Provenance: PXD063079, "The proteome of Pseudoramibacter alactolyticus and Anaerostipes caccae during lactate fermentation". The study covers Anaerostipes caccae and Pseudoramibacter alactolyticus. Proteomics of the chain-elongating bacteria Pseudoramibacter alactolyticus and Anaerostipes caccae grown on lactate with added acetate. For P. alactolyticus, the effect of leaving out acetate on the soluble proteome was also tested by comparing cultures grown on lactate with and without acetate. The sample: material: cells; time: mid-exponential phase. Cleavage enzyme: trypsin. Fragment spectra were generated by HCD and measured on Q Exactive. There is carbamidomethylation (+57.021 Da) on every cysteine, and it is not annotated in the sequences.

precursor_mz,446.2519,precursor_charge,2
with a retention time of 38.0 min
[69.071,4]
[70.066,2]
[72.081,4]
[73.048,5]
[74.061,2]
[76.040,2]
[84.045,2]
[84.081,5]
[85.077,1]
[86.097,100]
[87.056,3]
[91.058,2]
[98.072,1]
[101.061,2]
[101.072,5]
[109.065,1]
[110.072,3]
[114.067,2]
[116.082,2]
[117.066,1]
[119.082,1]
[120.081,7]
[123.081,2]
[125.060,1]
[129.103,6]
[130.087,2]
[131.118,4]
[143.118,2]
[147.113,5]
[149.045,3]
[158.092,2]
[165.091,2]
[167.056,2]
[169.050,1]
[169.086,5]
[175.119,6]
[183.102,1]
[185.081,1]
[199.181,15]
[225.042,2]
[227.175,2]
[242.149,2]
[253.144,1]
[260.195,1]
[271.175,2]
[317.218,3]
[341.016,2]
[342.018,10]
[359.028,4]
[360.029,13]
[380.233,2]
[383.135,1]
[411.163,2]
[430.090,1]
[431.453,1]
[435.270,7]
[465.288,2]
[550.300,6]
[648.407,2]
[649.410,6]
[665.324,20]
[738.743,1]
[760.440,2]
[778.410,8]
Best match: ILDDFLR
Chance of being right: 98%
Molecular formula: C41H66N10O12 | Calculated mass: 890.4862 Da | Error: +3.5 ppm | Bond coverage: 5 of 6 | Protein: ATP synthase subunit b (atpF, B0MJ81) | Position in protein: 149-155
Peak annotations:
175.119  y1
435.270  y3
550.300  y4
665.324  y5
778.410  y6
227.175  b2
158.092  y1-17
271.175  y2-17
199.181  a2
86.097  imm. L/I
120.081  imm. F